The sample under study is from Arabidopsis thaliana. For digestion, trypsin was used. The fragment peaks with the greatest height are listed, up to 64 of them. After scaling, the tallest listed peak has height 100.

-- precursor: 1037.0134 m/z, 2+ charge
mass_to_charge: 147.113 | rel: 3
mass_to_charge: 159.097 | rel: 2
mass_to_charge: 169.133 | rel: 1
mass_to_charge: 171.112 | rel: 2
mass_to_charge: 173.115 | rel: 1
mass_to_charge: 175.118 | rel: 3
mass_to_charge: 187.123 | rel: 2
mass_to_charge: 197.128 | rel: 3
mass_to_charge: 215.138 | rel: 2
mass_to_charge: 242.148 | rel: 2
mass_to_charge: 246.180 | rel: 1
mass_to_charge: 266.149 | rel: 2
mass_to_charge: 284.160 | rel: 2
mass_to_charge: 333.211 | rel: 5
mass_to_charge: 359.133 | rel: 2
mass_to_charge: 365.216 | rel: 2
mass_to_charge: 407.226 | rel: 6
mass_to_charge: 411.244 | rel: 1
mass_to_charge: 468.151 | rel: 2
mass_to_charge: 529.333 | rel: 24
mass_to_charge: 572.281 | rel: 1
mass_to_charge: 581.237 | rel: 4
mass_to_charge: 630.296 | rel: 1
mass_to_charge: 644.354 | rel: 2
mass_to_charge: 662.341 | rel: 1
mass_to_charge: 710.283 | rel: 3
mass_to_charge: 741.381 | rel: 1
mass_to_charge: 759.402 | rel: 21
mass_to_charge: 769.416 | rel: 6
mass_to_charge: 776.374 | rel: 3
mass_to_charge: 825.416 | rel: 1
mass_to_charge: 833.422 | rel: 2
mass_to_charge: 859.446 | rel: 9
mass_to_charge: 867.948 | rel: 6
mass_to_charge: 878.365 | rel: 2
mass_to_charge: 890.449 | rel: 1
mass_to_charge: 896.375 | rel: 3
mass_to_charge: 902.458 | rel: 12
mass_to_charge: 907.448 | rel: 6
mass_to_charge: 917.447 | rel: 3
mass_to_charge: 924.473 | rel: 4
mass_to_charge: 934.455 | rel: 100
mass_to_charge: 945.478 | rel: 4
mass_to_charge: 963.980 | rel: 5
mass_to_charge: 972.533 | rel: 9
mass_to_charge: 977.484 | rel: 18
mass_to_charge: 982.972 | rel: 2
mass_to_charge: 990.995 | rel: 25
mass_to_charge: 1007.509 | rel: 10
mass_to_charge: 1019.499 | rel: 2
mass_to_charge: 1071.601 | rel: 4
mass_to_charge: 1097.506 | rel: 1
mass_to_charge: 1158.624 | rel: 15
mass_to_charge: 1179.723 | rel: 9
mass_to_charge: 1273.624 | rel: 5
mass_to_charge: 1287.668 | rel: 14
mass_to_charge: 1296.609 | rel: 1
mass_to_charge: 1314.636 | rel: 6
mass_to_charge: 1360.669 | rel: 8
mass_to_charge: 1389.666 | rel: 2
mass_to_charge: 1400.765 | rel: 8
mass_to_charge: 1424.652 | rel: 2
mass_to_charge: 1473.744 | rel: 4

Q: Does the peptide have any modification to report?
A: Yes. Present: deamidation on N8.

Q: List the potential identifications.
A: LQDGWLSN[Deamidated]GDKVPPAEFAK
Estimated probability: 0.95
Lower-ranked matches: none close

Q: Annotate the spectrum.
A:
147.113 y1
242.148 b2
365.216 y3
662.341 y6
741.381 y7-H2O
759.402 y7
907.448 y17-H2O++
963.980 b18++
1158.624 y11
1273.624 y12
1296.609 b12-H2O
1314.636 b12
1360.669 y13
1473.744 y14